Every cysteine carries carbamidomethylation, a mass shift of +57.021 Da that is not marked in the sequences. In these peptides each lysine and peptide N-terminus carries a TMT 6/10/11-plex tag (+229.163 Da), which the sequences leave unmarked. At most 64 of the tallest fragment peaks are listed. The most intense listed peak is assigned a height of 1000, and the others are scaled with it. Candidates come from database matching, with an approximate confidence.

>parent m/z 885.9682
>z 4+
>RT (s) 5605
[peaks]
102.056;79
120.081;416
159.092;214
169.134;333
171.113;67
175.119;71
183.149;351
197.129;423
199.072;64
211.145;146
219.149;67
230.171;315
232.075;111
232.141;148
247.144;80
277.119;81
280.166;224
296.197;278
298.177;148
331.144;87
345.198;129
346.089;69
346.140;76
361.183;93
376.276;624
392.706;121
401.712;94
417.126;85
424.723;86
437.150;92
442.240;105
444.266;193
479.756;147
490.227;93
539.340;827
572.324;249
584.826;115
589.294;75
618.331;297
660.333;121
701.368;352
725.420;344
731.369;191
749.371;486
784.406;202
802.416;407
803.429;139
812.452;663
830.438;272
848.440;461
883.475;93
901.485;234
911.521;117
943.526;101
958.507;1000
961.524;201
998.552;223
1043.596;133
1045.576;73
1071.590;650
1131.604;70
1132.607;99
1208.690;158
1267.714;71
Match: DVQETVGLPVVFECAVSGSEPISVSWYK
Confidence: confident, 99%
Chemical formula: C155[13C]8H252N34[15N]2O49S | Calculated monoisotopic mass: 3539.8264 Da | Intensity explained: 72% | Backbone bonds with an ion: 16 of 27 | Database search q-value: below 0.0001 | From protein: Titin (Ttn, A2ASS6) | Protein positions: 8953-8980 | Taxon: Mus musculus | Order not fixed by the main ion series: P9-V10, V11-E20, P21-I22
Marked peaks: {"102.056": "E immonium", "120.081": "F immonium", "159.092": "W immonium", "169.134": "int. PV-CO", "171.113": "int. GL", "183.149": "int. LP-CO", "197.129": "int. PV", "211.145": "int. LP", "219.149": "int. VF-CO", "230.171": "cleaved tag", "232.075": "int. CA", "247.144": "int. VF", "277.119": "int. FE", "280.166": "int. PIS-H2O", "296.197": "int. PVV", "298.177": "int. PIS", "331.144": "int. CAV", "345.198": "b1", "376.276": "y1", "437.150": "int. FEC", "444.266": "b2", "539.340": "y2", "572.324": "b3", "701.368": "b4", "725.420": "y3", "784.406": "b5-H2O", "802.416": "b5", "812.452": "y4", "883.475": "b6-H2O", "901.485": "b6", "911.521": "y5", "958.507": "b7", "998.552": "y6", "1043.596": "a8", "1071.590": "b8", "1208.690": "y8", "1267.714": "b10"}
Probably co-isolated: TASEMVLADDNFSTIVAAVEEGR (3+, m/z 885.45): y1 175.119, y2 232.141, y3 361.183, y4 490.227, y5 589.294, b4 618.331, y6 660.333, y7 731.369, b5 749.371, y8 830.438, b6 848.440, y9 943.526, b7 961.524, y11 1131.604

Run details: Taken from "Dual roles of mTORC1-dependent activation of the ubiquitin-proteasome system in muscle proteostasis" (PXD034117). Derived from Mus musculus. Conditions of this sample: material: skeletal muscle. Digestion: trypsin. What were the spectra measured on? Q Exactive HF.